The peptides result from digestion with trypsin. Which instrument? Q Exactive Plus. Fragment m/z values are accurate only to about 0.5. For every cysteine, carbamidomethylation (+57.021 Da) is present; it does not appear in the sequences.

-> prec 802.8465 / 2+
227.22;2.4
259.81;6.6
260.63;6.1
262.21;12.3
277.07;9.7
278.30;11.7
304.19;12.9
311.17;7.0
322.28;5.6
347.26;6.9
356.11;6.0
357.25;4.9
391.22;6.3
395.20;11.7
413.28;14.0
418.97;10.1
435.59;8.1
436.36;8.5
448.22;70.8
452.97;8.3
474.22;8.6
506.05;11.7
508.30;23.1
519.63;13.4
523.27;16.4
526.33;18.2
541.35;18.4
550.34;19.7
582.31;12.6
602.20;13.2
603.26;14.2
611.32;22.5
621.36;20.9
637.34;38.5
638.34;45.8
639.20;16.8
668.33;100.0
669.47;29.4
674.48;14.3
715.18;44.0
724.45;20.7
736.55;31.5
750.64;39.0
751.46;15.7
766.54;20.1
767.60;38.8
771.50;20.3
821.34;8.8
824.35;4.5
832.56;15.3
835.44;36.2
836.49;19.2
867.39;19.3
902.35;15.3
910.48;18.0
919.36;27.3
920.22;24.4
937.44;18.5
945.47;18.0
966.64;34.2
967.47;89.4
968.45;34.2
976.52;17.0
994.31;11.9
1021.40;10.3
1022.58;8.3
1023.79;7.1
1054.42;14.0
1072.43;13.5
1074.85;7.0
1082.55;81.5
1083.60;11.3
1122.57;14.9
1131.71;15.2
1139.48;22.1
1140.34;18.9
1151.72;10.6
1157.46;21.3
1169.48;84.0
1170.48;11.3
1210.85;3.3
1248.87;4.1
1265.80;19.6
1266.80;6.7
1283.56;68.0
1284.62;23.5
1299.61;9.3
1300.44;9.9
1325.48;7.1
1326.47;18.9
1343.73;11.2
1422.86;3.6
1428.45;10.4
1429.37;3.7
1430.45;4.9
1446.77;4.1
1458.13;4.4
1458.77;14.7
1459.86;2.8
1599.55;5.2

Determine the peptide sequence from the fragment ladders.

In neutral form, the 2+ precursor at m/z 802.8465 has a mass of 1603.678 Da.

The y-ion series, read from the C-terminus, with a start of 19.018 (water plus a proton):
y2 262.21: +243.19 = a gap, perhaps D + K/Q, or E + N, or G + W, or R + S
y3 448.22: +186.01 = W
y4 611.32: +163.10 = Y
y5 668.33: +57.01 = G
y7 910.48: +242.15 = a gap, perhaps E + L/I, or K/Q + N
y8 967.47: +56.99 = G
y9 1082.55: +115.08 = D
y10 1169.48: +86.93 = S
y11 1283.56: +114.08 = N
y12 1446.77: +163.21 = Y
From the final y ion to the whole peptide (MH+): 157.92 = a gap, perhaps A + S, or G + T

From a start of one proton (1.007), the b ions read from the N-terminal end:
b? 322.28: +321.27 = an unassigned stretch
b? 523.27: +200.99 = a gap, perhaps N + S
b? 638.34: +115.07 = D
b? 824.35: +186.01 = a gap, perhaps W, or A + D, or E + G, or S + V
b? 937.44: +113.09 = L/I
b? 994.31: +56.87 = G
b? 1157.46: +163.15 = Y
The gap from the last b ion to the whole peptide (MH+, less water) is 429.22, which corresponds to an unassigned stretch

Joining the ladders at b 824.35 and y 910.48: 129.14 = E

Combined: [157.92 Da]YNSDGELGYW[243.19 Da]. These steps give only the mass of each gap. Leu and Ile weigh the same, so both are written L.

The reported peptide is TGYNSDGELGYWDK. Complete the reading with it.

157.92 = TG (calculated 158.069)
243.19 = DK (calculated 243.122)
Peptide mass: 1603.679 Da (calculated).

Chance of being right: 0.99
Peak labels: 262.21 = y2 | 304.19 = b3-H2O | 322.28 = b3 | 448.22 = y3 | 523.27 = b5 | 611.32 = y4 | 638.34 = b6 | 639.20 = b6 M+1 | 668.33 = y5 | 669.47 = y5 M+1 | 824.35 = b8 | 910.48 = y7 | 919.36 = b9-H2O | 937.44 = b9 | 967.47 = y8 | 968.45 = y8 M+1 | 994.31 = b10 | 1082.55 = y9 | 1083.60 = y9 M+1 | 1139.48 = b11-H2O | 1140.34 = b11-H2O M+1 | 1157.46 = b11 | 1169.48 = y10 | 1170.48 = y10 M+1 | 1283.56 = y11 | 1284.62 = y11 M+1 | 1325.48 = b12-H2O | 1326.47 = b12-NH3 | 1446.77 = y12